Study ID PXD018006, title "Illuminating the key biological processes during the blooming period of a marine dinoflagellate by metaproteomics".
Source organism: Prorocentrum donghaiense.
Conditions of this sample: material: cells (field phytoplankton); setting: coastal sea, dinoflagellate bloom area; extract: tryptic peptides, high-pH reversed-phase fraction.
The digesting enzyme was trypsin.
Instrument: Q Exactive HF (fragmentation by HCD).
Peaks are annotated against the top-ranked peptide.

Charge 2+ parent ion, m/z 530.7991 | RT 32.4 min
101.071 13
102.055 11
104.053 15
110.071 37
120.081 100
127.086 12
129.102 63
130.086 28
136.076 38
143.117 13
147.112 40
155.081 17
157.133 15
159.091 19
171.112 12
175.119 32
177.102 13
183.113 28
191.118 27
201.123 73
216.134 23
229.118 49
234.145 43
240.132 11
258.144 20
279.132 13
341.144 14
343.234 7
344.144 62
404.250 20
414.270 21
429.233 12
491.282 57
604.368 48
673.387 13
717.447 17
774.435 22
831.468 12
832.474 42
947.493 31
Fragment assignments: [(129.102, "y(1)-H2O"), (130.086, "y(1)-NH3"), (143.117, "int(GI-CO)"), (147.112, "y(1)"), (171.112, "int(GI)"), (201.123, "a(2)"), (216.134, "y(2)-H2O"), (229.118, "b(2)"), (234.145, "y(2)"), (240.132, "int(ISG-H2O)"), (258.144, "int(ISG)"), (344.144, "b(3)"), (404.250, "y(4)"), (429.233, "int(DIIS)"), (491.282, "y(5)"), (604.368, "y(6)"), (717.447, "y(7)"), (832.474, "y(8)"), (947.493, "y(9)")]
Rank 1: IDDIISGISK (near certain)
PTMs: none
Chemical formula: C46H81N11O17
Calculated mass: 1059.5812 Da
Mass error: +2.3 ppm
Bonds covered: 8 of 9
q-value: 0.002
From protein: T-complex protein 1 subunit gamma (PCOR1329_LOCUS36525, A0ABN9T8B0)
Protein positions: 394-403
Observed mass: 1059.584 Da
Residues the ladder does not order: G7-I8